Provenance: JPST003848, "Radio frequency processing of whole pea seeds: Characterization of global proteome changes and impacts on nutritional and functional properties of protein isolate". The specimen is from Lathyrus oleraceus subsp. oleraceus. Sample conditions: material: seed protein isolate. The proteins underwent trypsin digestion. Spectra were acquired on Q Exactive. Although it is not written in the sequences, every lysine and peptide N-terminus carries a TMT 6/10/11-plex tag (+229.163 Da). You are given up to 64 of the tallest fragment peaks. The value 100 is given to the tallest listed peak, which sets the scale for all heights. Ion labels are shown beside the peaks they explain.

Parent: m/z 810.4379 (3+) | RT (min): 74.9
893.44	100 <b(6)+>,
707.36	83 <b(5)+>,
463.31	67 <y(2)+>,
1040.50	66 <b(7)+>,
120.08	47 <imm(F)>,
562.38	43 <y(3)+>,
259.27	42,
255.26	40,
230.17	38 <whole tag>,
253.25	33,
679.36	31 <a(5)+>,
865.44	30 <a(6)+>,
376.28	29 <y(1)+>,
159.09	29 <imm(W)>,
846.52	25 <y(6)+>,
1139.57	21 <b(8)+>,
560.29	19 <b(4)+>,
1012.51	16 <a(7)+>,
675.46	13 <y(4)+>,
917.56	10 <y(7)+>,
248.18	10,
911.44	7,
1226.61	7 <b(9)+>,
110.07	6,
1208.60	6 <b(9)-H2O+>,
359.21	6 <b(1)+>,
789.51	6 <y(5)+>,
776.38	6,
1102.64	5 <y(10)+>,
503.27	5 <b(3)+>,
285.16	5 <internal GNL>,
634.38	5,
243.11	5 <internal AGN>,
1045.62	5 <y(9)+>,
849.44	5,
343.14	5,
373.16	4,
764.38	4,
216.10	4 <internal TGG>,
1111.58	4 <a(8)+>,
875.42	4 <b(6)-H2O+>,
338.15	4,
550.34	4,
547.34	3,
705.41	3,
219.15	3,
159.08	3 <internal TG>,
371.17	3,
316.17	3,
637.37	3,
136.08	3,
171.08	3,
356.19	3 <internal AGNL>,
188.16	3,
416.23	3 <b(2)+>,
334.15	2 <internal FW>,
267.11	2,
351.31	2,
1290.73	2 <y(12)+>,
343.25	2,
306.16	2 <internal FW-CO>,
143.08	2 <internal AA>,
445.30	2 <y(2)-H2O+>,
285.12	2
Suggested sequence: EGSGFWFVSTGGAAGNLVSK (0.99)
Elemental formula: C105[13C]8H171N25[15N]2O32
Monoisotopic mass: 2428.2793 Da
From protein: Uncharacterized protein (KIW84_051073, A0A9D5ADD6)
Protein positions: 119-138
Taxon: Pisum sativum
Measured neutral mass: 2428.292 Da
Residues the ladder does not order: G12-A13